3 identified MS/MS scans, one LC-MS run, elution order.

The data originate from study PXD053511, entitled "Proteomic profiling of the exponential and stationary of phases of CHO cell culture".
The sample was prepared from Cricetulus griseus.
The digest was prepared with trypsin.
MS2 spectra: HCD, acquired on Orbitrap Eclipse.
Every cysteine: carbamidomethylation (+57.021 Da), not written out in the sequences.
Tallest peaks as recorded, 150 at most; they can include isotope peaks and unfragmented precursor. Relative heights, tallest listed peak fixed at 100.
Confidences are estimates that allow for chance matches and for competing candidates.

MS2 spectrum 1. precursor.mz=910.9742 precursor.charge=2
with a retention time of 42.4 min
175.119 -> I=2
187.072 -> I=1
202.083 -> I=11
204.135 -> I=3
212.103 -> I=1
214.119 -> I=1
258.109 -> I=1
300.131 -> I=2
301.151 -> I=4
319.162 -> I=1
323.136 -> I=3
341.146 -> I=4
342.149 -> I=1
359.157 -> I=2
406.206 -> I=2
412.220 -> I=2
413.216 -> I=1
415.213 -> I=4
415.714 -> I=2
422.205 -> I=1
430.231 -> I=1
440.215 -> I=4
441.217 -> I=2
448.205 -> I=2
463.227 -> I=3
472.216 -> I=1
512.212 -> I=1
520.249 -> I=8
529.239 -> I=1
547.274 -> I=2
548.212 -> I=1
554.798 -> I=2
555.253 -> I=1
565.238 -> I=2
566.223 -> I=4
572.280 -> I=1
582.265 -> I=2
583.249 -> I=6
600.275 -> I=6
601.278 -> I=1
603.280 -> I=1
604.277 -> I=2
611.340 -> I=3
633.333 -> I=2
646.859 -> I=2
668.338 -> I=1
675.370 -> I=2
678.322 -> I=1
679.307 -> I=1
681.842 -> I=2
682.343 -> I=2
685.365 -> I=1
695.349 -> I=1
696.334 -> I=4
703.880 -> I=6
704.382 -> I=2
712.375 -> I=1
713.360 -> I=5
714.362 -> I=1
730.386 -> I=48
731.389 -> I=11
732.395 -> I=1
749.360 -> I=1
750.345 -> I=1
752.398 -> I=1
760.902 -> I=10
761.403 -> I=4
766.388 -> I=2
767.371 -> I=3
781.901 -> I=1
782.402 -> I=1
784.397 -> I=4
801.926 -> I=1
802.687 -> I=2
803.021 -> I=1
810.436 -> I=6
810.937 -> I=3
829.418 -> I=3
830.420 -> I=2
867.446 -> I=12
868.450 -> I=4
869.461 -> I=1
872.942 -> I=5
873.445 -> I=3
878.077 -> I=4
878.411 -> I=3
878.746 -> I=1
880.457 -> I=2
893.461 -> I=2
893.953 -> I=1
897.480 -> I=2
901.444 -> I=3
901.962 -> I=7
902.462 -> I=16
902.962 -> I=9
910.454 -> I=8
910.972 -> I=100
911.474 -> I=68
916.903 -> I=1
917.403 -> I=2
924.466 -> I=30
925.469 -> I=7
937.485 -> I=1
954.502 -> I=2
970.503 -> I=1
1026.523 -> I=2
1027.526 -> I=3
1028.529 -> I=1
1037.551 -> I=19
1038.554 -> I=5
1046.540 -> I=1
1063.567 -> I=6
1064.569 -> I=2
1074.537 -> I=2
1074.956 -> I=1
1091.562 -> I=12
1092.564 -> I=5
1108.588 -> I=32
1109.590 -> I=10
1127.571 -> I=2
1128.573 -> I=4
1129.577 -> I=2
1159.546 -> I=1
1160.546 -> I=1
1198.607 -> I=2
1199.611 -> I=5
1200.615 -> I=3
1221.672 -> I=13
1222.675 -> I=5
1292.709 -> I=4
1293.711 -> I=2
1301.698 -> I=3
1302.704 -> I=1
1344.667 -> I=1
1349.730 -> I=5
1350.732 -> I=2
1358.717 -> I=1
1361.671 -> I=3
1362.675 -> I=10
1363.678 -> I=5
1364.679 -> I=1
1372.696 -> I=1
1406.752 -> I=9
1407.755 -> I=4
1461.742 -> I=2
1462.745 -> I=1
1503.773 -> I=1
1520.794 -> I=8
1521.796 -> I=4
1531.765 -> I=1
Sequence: SNVNGGAIALGHPLGGSGSR - very strong
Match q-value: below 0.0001 | Species: Cricetulus griseus
Fragment assignments: 175.119 -> y1, 406.206 -> y4, 463.227 -> y5, 520.249 -> y6, 633.333 -> y7, 730.386 -> y8, 867.446 -> y9, 924.466 -> y10, 1037.551 -> y11, 1108.588 -> y12, 554.798 -> y12^2, 1221.672 -> y13, 611.340 -> y13^2, 1292.709 -> y14, 646.859 -> y14^2, 1349.730 -> y15, 675.370 -> y15^2, 1406.752 -> y16, 703.880 -> y16^2, 1520.794 -> y17, 760.902 -> y17^2, 810.436 -> y18^2, 202.083 -> b2, 301.151 -> b3, 472.216 -> b5, 529.239 -> b6, 600.275 -> b7, 713.360 -> b8, 784.397 -> b9, 897.480 -> b10, 954.502 -> b11, 1091.562 -> b12, 1301.698 -> b14, 1358.717 -> b15, 712.375 -> y8-18, 1503.773 -> y17-17, 801.926 -> y18-17^2, 512.212 -> b6-17, 582.265 -> b7-18, 583.249 -> b7-17, 695.349 -> b8-18, 696.334 -> b8-17, 766.388 -> b9-18, 767.371 -> b9-17, 880.457 -> b10-17, 937.485 -> b11-17, 1074.537 -> b12-17, 572.280 -> a7, 685.365 -> a8, 1063.567 -> a12, 901.962 -> precursor-18^2, 902.462 -> precursor-17^2, 910.972 -> precursor^2, 214.119 -> int. NV, 300.131 -> int. NGGA, 412.220 -> int. PLGGS, 601.278 -> b7 M+1, 704.382 -> y16^2 M+1, 714.362 -> b8 M+1, 731.389 -> y8 M+1, 732.395 -> y8 M+2, 761.403 -> y17^2 M+1, 810.937 -> y18^2 M+1, 902.962 -> precursor-17^2 M+1, 911.474 -> precursor^2 M+1, 925.469 -> y10 M+1, 1038.554 -> y11 M+1, 1064.569 -> a12 M+1, 1092.564 -> b12 M+1, 1109.590 -> y12 M+1, 1222.675 -> y13 M+1, 1293.711 -> y14 M+1, 1302.704 -> b14 M+1, 1350.732 -> y15 M+1, 1407.755 -> y16 M+1, 1521.796 -> y17 M+1
Probable co-eluting peptide: EGATVYATGTHALVEDGK/2 at m/z 909.95, with 187.072 -> b2, 204.135 -> y2, 258.109 -> b3, 319.162 -> y3, 359.157 -> b4, 448.205 -> y4, 547.274 -> y5, 868.450 -> y8, 1026.523 -> y10, 1127.571 -> y11, 1159.546 -> b12, 1198.607 -> y12, 1361.671 -> y13

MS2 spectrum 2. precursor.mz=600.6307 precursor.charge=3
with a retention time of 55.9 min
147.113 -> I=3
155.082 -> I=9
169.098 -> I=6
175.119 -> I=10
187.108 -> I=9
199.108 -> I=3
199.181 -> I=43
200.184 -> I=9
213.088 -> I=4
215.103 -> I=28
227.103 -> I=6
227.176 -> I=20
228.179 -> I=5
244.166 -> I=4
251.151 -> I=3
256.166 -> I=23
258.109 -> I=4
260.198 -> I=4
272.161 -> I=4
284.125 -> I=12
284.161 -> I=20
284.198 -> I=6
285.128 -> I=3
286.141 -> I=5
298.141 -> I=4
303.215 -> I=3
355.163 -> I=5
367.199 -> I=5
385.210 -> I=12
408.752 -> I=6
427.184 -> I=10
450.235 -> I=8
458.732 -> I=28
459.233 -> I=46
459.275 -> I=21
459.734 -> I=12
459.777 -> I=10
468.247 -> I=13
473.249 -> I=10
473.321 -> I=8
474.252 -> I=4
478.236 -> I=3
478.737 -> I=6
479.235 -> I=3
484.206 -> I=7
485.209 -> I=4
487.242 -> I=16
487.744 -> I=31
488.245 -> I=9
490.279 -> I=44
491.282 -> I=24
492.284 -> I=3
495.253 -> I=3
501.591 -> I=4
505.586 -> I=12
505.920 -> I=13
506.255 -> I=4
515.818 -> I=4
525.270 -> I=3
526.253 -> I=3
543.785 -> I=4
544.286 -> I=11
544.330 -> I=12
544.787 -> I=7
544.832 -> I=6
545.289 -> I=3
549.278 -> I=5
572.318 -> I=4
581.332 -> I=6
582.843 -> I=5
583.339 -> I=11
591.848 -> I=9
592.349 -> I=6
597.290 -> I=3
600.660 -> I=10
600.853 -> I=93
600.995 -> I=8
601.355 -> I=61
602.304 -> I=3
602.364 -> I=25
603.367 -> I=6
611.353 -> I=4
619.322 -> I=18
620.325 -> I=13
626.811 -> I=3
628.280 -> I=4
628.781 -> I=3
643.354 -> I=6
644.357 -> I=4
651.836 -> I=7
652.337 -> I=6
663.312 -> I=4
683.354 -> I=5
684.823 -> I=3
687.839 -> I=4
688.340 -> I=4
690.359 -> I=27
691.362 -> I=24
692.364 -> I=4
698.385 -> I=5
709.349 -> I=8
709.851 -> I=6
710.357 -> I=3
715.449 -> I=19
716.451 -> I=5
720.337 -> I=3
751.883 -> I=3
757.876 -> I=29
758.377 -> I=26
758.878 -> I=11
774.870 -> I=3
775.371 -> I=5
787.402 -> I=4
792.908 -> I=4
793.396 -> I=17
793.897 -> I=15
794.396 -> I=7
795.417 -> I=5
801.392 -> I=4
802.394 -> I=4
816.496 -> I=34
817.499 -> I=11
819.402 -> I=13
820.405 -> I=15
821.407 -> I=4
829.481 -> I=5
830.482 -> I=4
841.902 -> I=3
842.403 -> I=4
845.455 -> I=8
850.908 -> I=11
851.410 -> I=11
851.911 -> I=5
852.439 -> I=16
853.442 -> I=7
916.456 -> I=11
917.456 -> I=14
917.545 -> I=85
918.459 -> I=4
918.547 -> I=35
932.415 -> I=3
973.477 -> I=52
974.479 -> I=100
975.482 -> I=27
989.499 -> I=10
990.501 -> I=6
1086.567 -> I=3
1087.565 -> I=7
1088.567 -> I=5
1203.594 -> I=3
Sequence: VDAPDVDVHGPDWHLK - strong
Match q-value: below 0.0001 | Species: Cricetulus griseus
Fragment assignments: 147.113 -> y1, 260.198 -> y2, 583.339 -> y4, 795.417 -> y6, 852.439 -> y7, 989.499 -> y8, 495.253 -> y8^2, 1203.594 -> y10, 602.304 -> y10^2, 651.836 -> y11^2, 709.349 -> y12^2, 757.876 -> y13^2, 505.586 -> y13^3, 793.396 -> y14^2, 850.908 -> y15^2, 215.103 -> b2, 286.141 -> b3, 597.290 -> b6, 841.902 -> y15-18^2, 842.403 -> y15-17^2, 187.108 -> a2, 505.920 -> y13^3 M+1, 506.255 -> y13^3 M+2, 652.337 -> y11^2 M+1, 709.851 -> y12^2 M+1, 710.357 -> y12^2 M+2, 758.377 -> y13^2 M+1, 758.878 -> y13^2 M+2, 793.897 -> y14^2 M+1, 794.396 -> y14^2 M+2, 851.410 -> y15^2 M+1, 851.911 -> y15^2 M+2, 853.442 -> y7 M+1, 990.501 -> y8 M+1
Probable co-eluting peptide: ILGPEAEPAFR/2 at m/z 600.33, with 175.119 -> y1, 227.176 -> b2, 284.198 -> b3, 490.279 -> y4, 581.332 -> b6, 619.322 -> y5, 690.359 -> y6, 819.402 -> y7, 916.456 -> y8, 973.477 -> y9, 1086.567 -> y10

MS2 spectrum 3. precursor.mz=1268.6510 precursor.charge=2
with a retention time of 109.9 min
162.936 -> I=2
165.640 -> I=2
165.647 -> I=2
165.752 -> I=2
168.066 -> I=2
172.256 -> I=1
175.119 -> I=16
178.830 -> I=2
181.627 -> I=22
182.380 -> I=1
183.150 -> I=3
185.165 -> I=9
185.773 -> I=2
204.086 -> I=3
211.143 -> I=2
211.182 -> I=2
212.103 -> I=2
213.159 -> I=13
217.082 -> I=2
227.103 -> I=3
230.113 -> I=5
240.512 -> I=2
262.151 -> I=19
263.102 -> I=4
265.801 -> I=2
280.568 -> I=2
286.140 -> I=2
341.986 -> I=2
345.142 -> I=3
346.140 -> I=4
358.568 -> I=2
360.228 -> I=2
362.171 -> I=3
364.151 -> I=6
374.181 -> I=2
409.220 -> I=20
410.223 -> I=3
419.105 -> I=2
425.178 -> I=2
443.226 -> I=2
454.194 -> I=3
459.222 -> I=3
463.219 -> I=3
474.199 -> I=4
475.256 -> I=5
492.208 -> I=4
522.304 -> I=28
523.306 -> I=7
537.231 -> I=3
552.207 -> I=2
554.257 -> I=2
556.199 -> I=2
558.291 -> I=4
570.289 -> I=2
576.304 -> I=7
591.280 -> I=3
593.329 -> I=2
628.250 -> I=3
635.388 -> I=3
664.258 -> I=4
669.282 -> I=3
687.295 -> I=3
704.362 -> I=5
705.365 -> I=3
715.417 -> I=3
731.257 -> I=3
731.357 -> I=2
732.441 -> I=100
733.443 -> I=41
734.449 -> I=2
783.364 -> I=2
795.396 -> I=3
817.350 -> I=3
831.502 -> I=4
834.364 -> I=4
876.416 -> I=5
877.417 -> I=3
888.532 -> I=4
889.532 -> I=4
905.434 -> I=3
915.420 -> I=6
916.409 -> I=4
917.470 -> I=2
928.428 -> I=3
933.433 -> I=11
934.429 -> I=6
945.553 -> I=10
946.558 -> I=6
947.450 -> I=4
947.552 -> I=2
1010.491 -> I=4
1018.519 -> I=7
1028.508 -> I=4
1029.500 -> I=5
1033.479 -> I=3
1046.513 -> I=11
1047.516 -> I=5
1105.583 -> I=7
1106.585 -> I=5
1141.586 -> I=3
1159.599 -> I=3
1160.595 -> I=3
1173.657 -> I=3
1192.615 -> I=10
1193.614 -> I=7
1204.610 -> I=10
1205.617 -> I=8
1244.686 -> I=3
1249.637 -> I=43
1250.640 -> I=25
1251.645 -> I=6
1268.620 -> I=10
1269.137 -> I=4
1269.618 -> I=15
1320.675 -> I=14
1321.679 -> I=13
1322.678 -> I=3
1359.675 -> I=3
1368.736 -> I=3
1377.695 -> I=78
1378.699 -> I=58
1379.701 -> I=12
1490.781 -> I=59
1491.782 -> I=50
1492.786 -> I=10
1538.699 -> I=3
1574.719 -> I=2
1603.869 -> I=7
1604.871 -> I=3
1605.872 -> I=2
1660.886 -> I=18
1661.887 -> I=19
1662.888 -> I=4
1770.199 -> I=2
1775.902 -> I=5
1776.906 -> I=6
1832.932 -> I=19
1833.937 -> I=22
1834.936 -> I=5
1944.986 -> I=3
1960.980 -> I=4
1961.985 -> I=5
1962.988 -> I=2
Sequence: IVFDTQGDGILGAGSCGGVPILFSR - very strong
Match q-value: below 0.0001
Fragment assignments: 175.119 -> y1, 262.151 -> y2, 409.220 -> y3, 522.304 -> y4, 635.388 -> y5, 732.441 -> y6, 831.502 -> y7, 888.532 -> y8, 945.553 -> y9, 1105.583 -> y10, 1192.615 -> y11, 1249.637 -> y12, 1320.675 -> y13, 1377.695 -> y14, 1490.781 -> y15, 1603.869 -> y16, 1660.886 -> y17, 1775.902 -> y18, 1832.932 -> y19, 1960.980 -> y20, 213.159 -> b2, 360.228 -> b3, 475.256 -> b4, 576.304 -> b5, 704.362 -> b6, 876.416 -> b8, 933.433 -> b9, 1046.513 -> b10, 1159.599 -> b11, 715.417 -> y6-17, 1359.675 -> y14-18, 558.291 -> b5-18, 915.420 -> b9-18, 916.409 -> b9-17, 1028.508 -> b10-18, 1141.586 -> b11-18, 1574.719 -> b16-17, 185.165 -> a2, 905.434 -> a9, 1018.519 -> a10, 183.150 -> int. PI-28, 211.143 -> int. PI, 212.103 -> int. TQ-18, 217.082 -> int. DT, 230.113 -> int. TQ, 263.102 -> int. FD, 286.140 -> int. DGI, 345.142 -> int. DTQ, 346.140 -> int. FDT-18, 362.171 -> int. VFD, 364.151 -> int. FDT, 463.219 -> int. VFDT, 492.208 -> int. FDTQ, 410.223 -> y3 M+1, 523.306 -> y4 M+1, 705.365 -> b6 M+1, 733.443 -> y6 M+1, 734.449 -> y6 M+2, 877.417 -> b8 M+1, 889.532 -> y8 M+1, 934.429 -> b9 M+1, 946.558 -> y9 M+1, 1047.516 -> b10 M+1, 1106.585 -> y10 M+1, 1160.595 -> b11 M+1, 1193.614 -> y11 M+1, 1250.640 -> y12 M+1, 1251.645 -> y12 M+2, 1321.679 -> y13 M+1, 1322.678 -> y13 M+2, 1378.699 -> y14 M+1, 1379.701 -> y14 M+2, 1491.782 -> y15 M+1, 1492.786 -> y15 M+2, 1604.871 -> y16 M+1, 1605.872 -> y16 M+2, 1661.887 -> y17 M+1, 1662.888 -> y17 M+2, 1776.906 -> y18 M+1, 1833.937 -> y19 M+1, 1834.936 -> y19 M+2, 1961.985 -> y20 M+1, 1962.988 -> y20 M+2